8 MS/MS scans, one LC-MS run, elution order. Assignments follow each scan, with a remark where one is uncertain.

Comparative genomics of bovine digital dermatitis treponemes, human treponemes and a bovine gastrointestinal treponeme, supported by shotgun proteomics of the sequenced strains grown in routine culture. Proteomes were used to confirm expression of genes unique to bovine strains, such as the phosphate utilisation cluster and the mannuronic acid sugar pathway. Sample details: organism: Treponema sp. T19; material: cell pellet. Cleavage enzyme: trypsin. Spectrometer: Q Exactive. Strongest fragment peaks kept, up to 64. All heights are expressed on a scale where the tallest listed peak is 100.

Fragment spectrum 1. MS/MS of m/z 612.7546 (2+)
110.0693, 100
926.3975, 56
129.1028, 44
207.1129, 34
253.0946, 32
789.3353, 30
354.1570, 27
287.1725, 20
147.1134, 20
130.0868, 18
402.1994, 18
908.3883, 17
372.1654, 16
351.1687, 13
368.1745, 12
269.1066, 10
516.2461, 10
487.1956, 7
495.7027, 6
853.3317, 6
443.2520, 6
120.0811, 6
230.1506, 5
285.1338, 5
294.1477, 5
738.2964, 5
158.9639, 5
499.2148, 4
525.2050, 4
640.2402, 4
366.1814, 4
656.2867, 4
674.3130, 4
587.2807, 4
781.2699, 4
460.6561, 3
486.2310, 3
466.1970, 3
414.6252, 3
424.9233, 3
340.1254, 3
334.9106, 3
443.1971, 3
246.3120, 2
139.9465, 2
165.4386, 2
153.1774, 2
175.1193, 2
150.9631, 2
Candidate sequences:
#1 SFHDSANN(+0.98)GM(+15.99)K (prob. 99%)
PTMs: deamidation on N8 and oxidation on M10 | Calculated mass: 1223.4877 Da | Intensity explained: 81%
Peak labels: 110.0693 = H immonium; 120.0811 = F immonium; 129.1028 = y1-18; 130.0868 = y1-17; 147.1134 = y1; 207.1129 = a2; 230.1506 = y2-64; 253.0946 = int. HD; 285.1338 = int. FH; 287.1725 = y3-64; 294.1477 = y2; 340.1254 = int. HDS; 351.1687 = y3; 354.1570 = b3-18; 372.1654 = b3; 402.1994 = y4-64; 466.1970 = y4; 487.1956 = b4; 495.7027 = y9^2+; 587.2807 = y6-64; 674.3130 = y7-64; 738.2964 = y7; 789.3353 = y8-64; 853.3317 = y8; 926.3975 = y9-64

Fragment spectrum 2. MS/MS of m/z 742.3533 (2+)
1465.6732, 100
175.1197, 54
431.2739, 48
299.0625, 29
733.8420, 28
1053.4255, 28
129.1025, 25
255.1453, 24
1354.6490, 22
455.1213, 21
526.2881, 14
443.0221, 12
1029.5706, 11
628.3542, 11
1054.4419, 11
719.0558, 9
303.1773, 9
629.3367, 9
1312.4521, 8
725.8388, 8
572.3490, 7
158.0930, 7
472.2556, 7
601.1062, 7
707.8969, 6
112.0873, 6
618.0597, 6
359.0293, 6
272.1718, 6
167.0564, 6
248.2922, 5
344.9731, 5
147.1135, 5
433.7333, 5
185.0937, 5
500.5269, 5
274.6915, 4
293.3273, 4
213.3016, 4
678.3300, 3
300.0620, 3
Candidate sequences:
#1 EMGDKVNAADKQR, carrying a sodium ion in place of a proton (+21.982 Da) at an undetermined site (prob. 40%)
Peak labels: 112.0873 = R-17 immonium; 158.0930 = y1-17; 175.1197 = y1; 303.1773 = y2; 431.2739 = y3; 455.1213 = b4; 733.8420 = parent-17^2+; 1029.5706 = y9; 1053.4255 = b10; 1354.6490 = y12

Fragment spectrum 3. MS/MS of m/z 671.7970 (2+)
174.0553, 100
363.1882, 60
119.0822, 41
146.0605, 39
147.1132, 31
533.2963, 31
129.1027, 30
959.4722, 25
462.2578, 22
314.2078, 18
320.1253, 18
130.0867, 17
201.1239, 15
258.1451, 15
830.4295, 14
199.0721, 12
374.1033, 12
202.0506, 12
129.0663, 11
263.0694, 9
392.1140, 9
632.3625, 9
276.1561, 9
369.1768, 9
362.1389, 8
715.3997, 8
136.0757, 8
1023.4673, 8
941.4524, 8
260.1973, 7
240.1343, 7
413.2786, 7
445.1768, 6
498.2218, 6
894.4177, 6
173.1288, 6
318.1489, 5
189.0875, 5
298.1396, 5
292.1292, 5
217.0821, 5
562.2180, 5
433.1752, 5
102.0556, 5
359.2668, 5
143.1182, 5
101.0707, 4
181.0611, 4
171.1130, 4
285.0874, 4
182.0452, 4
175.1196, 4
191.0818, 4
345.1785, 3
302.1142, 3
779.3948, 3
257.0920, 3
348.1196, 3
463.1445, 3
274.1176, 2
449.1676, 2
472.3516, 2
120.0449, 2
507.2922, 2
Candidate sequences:
#1 TW(+31.99)EDM(+15.99)VAVSEK (prob. 90%)
PTMs: dioxidation on W2 and oxidation on M5 | Calculated mass: 1341.5758 Da | Intensity explained: 48%
Peak labels: 102.0556 = E immonium; 129.1027 = y1-18; 130.0867 = y1-17; 147.1132 = y1; 258.1451 = y2-18; 276.1561 = y2; 292.1292 = a2; 302.1142 = b2-18; 318.1489 = int. M(+15.99)VA; 320.1253 = b2; 345.1785 = y3-18; 362.1389 = int. DM(+15.99)V; 363.1882 = y3; 374.1033 = int. EDM(+15.99)-18; 392.1140 = int. EDM(+15.99); 433.1752 = int. DM(+15.99)VA; 449.1676 = b3; 462.2578 = y4; 463.1445 = int. W(+31.99)ED; 533.2963 = y5; 632.3625 = y6; 715.3997 = y7-64; 779.3948 = y7; 830.4295 = y8-64; 894.4177 = y8; 959.4722 = y9-64; 1023.4673 = y9

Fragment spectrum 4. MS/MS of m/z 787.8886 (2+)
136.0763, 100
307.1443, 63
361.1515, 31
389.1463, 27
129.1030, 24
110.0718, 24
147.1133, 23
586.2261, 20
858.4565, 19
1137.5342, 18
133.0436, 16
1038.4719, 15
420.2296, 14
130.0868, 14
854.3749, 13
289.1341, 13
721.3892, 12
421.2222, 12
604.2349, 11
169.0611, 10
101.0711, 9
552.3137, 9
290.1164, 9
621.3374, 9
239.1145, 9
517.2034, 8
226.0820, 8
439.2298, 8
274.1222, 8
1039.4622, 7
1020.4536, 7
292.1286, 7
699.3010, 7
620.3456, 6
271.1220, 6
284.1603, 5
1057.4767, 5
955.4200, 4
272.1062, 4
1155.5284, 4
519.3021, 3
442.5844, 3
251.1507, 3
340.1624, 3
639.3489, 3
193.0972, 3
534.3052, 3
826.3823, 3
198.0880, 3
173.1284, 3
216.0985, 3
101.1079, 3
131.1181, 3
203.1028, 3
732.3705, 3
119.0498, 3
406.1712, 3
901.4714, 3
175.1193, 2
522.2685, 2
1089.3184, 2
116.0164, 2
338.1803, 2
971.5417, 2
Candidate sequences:
#1 AN(-17.03)GYQSLHTTVIC(+57.02)K (prob. 70%)
Peak labels: 101.0711 = Q immonium; 101.1079 = K immonium; 110.0718 = H immonium; 129.1030 = y1-18; 130.0868 = y1-17; 133.0436 = C(cam) immonium; 136.0763 = Y immonium; 147.1133 = y1; 169.0611 = b2; 198.0880 = a3; 203.1028 = int. TT; 216.0985 = int. QS; 226.0820 = b3; 239.1145 = int. HT; 251.1507 = int. LH; 274.1222 = int. IC(+57.02); 289.1341 = y2-18; 290.1164 = y2-17; 292.1286 = int. YQ; 307.1443 = y2; 338.1803 = int. SLH; 340.1624 = int. HTT; 361.1515 = a4; 389.1463 = b4; 420.2296 = y3; 421.2222 = y7-17^2+; 439.2298 = int. SLHT; 517.2034 = b5; 519.3021 = y4; 586.2261 = b6-18; 604.2349 = b6; 620.3456 = y5; 699.3010 = b7-18; 721.3892 = y6; 826.3823 = a8; 854.3749 = b8; 858.4565 = y7; 955.4200 = b9; 971.5417 = y8; 1038.4719 = b10-18; 1039.4622 = b10-17; 1137.5342 = b11-18; 1155.5284 = b11

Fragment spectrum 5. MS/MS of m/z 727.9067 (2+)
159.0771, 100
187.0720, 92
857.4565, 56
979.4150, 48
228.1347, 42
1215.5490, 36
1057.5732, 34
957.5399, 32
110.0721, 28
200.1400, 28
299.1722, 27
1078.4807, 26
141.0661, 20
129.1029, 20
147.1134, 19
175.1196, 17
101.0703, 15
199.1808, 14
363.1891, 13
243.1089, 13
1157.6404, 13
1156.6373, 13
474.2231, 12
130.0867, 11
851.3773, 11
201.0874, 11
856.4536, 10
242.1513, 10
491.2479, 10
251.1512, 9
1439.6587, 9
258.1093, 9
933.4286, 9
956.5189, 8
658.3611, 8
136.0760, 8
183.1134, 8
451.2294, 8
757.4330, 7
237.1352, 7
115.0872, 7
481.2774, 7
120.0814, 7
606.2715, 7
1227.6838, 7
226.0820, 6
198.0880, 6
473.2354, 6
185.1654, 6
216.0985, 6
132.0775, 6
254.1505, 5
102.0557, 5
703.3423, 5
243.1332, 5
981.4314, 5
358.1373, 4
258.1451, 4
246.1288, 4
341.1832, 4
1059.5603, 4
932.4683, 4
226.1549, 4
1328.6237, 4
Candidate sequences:
#1 NLAVTVPTN(+0.98)IQQR (prob. 55%)
#2 NLAVTVPTNIQQ(+0.98)R (prob. 15%)
#3 NLAVTVPTNIQ(+0.98)QR (prob. 10%)
Peak labels (best match): 101.0703 = Q immonium; 175.1196 = y1; 200.1400 = a2; 228.1347 = b2; 299.1722 = b3; 481.2774 = b5-18; 857.4565 = y7; 956.5189 = y8; 1057.5732 = y9; 1156.6373 = y10; 1157.6404 = y10 13C; 1227.6838 = y11

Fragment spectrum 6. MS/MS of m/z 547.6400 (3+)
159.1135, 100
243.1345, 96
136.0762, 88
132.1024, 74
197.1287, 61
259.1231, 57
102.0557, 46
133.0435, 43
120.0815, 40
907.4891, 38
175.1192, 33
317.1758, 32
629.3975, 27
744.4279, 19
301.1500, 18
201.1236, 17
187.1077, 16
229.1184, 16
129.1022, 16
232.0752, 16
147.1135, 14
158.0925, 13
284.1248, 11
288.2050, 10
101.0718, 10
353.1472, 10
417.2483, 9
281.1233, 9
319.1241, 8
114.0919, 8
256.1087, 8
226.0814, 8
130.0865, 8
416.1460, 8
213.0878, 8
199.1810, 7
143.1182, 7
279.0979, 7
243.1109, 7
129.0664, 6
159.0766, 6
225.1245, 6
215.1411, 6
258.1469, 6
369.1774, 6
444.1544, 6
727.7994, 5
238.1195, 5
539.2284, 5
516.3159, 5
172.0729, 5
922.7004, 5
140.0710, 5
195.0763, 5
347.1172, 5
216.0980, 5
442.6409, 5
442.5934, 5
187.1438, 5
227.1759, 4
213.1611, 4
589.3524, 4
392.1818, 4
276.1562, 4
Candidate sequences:
#1 LLEEGKEPVEIIDR at M+1 (prob. 40%)
Peak labels: 102.0557 = E immonium; 158.0925 = y1-17; 175.1192 = y1; 199.1810 = a2; 227.1759 = b2; 516.3159 = y4; 744.4279 = y6

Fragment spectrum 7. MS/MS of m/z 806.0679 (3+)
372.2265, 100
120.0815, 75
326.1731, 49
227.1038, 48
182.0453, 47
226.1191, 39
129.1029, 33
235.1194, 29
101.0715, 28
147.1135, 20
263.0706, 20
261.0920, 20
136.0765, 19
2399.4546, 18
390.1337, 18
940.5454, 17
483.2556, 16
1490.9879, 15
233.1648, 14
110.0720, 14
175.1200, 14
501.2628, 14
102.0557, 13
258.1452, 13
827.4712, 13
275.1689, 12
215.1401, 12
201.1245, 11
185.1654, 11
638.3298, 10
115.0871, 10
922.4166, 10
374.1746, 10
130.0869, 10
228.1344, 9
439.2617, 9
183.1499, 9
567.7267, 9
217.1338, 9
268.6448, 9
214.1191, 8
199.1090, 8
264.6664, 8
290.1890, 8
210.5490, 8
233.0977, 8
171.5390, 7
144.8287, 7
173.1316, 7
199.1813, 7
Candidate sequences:
#1 DM(+15.99)PEVLESGPFEQLNVLEPQK at M+1 (prob. 90%)
PTMs: oxidation on M2 | Calculated mass: 2414.1675 Da | Intensity explained: 47%
Peak labels: 101.0715 = Q immonium; 102.0557 = E immonium; 120.0815 = F immonium; 129.1029 = y1-18; 130.0869 = y1-17; 147.1135 = y1; 258.1452 = y2-17; 263.0706 = b2; 275.1689 = y2; 326.1731 = int. PEV; 372.2265 = y3; 374.1746 = int. PFE; 483.2556 = y4-18; 501.2628 = y4; 827.4712 = y7; 940.5454 = y8

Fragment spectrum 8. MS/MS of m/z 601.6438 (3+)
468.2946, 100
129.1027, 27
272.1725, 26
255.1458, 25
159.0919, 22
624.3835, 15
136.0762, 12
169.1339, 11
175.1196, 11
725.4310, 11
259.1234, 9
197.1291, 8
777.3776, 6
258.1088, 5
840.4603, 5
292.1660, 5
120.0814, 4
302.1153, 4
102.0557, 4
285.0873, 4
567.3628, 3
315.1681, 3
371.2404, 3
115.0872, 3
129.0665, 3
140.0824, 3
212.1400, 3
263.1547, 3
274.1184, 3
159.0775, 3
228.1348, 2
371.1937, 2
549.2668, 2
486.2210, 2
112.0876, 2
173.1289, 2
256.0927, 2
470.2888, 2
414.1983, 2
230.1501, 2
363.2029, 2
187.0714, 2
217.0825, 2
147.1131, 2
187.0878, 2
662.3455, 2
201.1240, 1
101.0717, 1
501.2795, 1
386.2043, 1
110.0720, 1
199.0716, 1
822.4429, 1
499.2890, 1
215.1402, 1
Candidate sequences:
#1 YKAGEIDWDTGVPVPR (prob. 75%)
Peak labels: 101.0717 = int. AG-28; 102.0557 = E immonium; 112.0876 = R-17 immonium; 129.0665 = int. AG; 136.0762 = Y immonium; 159.0775 = int. TG; 159.0919 = W immonium; 169.1339 = int. VP-28; 175.1196 = y1; 187.0714 = int. GE; 197.1291 = int. VP; 199.0716 = int. DT-18; 217.0825 = int. DT; 255.1458 = y2-17; 258.1088 = int. AGE; 272.1725 = y2; 274.1184 = int. DW-28; 292.1660 = b2; 302.1153 = int. DW; 363.2029 = b3; 371.1937 = int. AGEI; 371.2404 = y3; 386.2043 = int. KAGE; 468.2946 = y4; 549.2668 = b5; 567.3628 = y5; 624.3835 = y6; 662.3455 = b6; 725.4310 = y7; 777.3776 = b7; 822.4429 = y8-18; 840.4603 = y8